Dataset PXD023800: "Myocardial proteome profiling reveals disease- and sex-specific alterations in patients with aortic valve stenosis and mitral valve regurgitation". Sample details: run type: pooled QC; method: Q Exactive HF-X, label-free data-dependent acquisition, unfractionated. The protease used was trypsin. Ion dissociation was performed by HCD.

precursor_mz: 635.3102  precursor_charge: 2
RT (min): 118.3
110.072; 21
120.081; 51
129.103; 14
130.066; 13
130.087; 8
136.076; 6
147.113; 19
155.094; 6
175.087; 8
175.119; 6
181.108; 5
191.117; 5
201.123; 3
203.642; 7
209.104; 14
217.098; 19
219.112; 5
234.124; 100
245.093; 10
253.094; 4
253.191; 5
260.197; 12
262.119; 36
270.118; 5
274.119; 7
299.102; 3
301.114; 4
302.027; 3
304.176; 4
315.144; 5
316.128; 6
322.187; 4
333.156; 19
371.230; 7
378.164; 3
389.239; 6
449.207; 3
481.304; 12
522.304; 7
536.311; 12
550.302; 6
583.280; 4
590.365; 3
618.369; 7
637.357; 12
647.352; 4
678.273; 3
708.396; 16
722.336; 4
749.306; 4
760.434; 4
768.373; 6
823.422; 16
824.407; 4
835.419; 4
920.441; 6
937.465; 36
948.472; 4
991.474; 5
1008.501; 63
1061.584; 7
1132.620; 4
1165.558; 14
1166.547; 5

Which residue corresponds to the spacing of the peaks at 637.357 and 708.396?
Difference 71.039, in line with alanine (A) (residue mass 71.037).

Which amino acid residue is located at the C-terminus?
The residue is lysine (K).

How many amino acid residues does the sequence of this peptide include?
Residue count: 11.

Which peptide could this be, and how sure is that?
1. NFANDATFEIK [0.99]

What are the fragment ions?
| m/z | ion |
|---|---|
| 234.124 | a2 |
| 1008.501 | y9 |
| 120.081 | immonium F |
| 937.465 | y8 |
| 262.119 | b2 |
| 333.156 | b3 |
| 147.113 | y1 |
| 823.422 | y7 |
| 708.396 | y6 |
| 129.103 | y1-H2O |
| 536.311 | y4 |
| 260.197 | y2 |
| 637.357 | y5 |
| 245.093 | b2-NH3 |
| 130.087 | y1-NH3 |
| 371.230 | y3-H2O |
| 389.239 | y3 |
| 920.441 | y8-NH3 |
| 316.128 | b3-NH3 |
| 191.117 | FA-CO internal |
| 991.474 | y9-NH3 |
| 219.112 | FA internal |
| 315.144 | b3-H2O |
| 301.114 | AND internal |
| 378.164 | TFE internal |
| 449.207 | ATFE internal |

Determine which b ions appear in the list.
b2 and b3.

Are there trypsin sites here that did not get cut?
None present.

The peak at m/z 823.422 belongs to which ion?
m/z: 823.422 | Ion: y7 | Description: the last 7 residues (DATFEIK), charge 1+

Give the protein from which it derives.
Pyruvate dehydrogenase E1 component subunit alpha, somatic form, mitochondrial (PDHA1, P08559), residues 29 to 39.